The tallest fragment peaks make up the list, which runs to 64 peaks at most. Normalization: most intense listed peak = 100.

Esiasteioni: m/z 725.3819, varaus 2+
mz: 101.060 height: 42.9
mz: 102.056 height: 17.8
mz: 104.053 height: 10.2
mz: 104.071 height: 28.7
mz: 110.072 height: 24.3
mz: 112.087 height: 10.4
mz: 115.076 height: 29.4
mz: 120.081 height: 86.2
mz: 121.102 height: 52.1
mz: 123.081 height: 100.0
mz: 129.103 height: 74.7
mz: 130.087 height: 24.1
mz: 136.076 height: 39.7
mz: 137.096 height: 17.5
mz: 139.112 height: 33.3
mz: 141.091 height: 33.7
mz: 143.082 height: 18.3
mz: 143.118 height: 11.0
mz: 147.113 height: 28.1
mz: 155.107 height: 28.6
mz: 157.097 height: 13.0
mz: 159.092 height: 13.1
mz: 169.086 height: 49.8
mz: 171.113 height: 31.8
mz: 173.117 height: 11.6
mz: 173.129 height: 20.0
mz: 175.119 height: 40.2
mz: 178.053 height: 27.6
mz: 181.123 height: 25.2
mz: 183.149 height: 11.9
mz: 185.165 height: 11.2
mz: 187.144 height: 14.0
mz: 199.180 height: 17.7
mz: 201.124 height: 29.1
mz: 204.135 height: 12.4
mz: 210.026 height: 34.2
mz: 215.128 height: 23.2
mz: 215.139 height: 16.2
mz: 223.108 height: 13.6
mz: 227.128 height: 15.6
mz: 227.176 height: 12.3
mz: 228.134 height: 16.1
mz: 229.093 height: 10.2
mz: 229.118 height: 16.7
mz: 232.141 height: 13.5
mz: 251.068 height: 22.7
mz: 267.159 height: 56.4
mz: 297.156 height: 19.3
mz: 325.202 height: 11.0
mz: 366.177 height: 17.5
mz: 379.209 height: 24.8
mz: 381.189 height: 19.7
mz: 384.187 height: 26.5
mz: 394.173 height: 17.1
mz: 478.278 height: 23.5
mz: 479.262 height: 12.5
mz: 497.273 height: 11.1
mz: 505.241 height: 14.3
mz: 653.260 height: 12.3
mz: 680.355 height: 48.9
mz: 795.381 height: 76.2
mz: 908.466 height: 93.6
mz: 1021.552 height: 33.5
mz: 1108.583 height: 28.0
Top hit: LGGNSLLDCVVFGR - very high, 99%
Modified residues: none
Chemical formula: C63H104N18O19S
Precursor error: +3.2 ppm
Matched intensity: 31%
Bond coverage: 11 of 13
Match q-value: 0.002
Order not shown by the fragments: L1-G2, C9-V10
Fragment annotation:
175.119	y1
232.141	y2
379.209	y3
478.278	y4
680.355	y6
795.381	y7
908.466	y8
1021.552	y9
1108.583	y10
171.113	b2
228.134	b3
143.118	a2
229.093	int. GGN
112.087	imm R-NH3
120.081	imm F

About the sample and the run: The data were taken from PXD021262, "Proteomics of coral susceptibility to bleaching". Recorded for this sample: organism: Montipora capitata; material: coral tissue and skeletal matrix. Protease: trypsin. Mass spectrometer Q Exactive, fragmentation HCD.